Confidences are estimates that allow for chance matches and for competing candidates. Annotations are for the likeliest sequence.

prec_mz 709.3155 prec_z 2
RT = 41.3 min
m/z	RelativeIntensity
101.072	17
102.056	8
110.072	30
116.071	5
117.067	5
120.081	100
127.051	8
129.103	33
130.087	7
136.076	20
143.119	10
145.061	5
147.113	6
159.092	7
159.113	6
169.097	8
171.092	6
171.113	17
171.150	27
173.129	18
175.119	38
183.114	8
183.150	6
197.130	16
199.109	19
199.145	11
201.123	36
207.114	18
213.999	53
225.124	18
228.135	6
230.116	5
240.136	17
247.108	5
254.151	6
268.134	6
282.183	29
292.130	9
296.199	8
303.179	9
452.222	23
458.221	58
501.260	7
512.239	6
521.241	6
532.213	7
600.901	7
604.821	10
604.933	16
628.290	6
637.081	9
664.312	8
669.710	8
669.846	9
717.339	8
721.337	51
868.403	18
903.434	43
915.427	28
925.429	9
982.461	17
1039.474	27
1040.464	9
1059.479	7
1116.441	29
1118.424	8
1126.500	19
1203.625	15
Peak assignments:
| m/z | ion |
|---|---|
| 175.119 | y1 +R |
| 664.312 | y8 |
| 721.337 | y9 +G |
| 868.403 | y10 +F |
| 925.429 | y11 +G |
| 982.461 | y12 +G |
| 1039.474 | y13 +G |
| 1126.500 | y14 +S |
| 145.061 | b2 +SG |
| 292.130 | b3 +F |
| 628.290 | y15-H2O^2 |
| 127.051 | b2-H2O |
| 532.213 | b7-H2O |
| 117.067 | a2 |
| 120.081 | F immonium |
Interpretation: SGFSGGGFGGGGFGGGR (99%)
PTMs: none
Elemental formula: C61H84N20O20
Calculated mass: 1416.6171 Da
Mass error: -0.4 ppm
Explained intensity: 29%
Source protein: Keratin, type II cytoskeletal 2 epidermal (KRT2, P35908)
Protein's organism: Homo sapiens
Neutral mass: 1416.616 Da
Peptide ends: one end was not made by the enzyme
Residues the ladder does not order: S1-G2, G10-G16

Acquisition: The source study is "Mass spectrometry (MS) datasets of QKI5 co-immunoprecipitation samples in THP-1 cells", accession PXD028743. organism=Homo sapiens. Conditions of this sample: strain: THP-1; material: nuclear lysate; treatment: anti-QKI5 immunoprecipitation. Digestion: trypsin. Run on Q Exactive, fragmented with HCD.